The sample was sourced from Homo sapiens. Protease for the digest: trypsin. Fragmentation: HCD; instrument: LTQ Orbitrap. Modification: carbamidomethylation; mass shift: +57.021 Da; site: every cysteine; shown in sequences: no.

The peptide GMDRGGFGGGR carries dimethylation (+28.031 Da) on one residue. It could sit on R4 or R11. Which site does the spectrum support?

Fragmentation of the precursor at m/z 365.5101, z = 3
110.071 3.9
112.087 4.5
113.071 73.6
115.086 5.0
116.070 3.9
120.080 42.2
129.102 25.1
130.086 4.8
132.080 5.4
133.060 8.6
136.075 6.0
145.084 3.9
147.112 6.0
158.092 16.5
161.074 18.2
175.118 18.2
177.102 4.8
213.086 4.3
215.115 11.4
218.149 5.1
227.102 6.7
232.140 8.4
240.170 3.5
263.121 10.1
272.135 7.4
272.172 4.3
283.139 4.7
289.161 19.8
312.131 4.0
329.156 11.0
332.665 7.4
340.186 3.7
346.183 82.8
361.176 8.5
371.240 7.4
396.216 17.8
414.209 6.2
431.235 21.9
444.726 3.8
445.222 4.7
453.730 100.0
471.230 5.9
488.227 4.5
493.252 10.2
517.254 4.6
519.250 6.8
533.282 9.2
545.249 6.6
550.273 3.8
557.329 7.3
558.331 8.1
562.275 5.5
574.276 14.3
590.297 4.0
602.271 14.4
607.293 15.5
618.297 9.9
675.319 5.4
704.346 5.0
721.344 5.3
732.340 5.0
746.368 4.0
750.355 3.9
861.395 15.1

ion(s): y1 at 175.118, y3 at 289.161 and y4 at 346.183 | fits: R4 | does not fit: R11. Site assignment: R4 (GMDR[+28.0313]GGFGGGR).

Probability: 90%
Peak labels:
* 453.73 = y9++
* 346.18 = y4
* 120.08 = immonium F
* 289.16 = y3
* 161.07 = a2
* 175.12 = y1
* 396.22 = y8++
* 158.09 = y1-NH3
* 607.29 = y7
* 602.27 = b6
* 574.28 = a6
* 215.12 = y2-NH3
* 329.16 = y4-NH3
* 493.25 = y5
* 232.14 = y2
* 272.14 = y3-NH3
* 519.25 = y10++
* 545.25 = b5
* 414.21 = internal DR[+28.0313]GG
* 517.25 = a5
* 488.23 = b4
* 112.09 = immonium R-NH3
* 145.08 = y3++
* 550.27 = y6
* 444.73 = y9-H2O++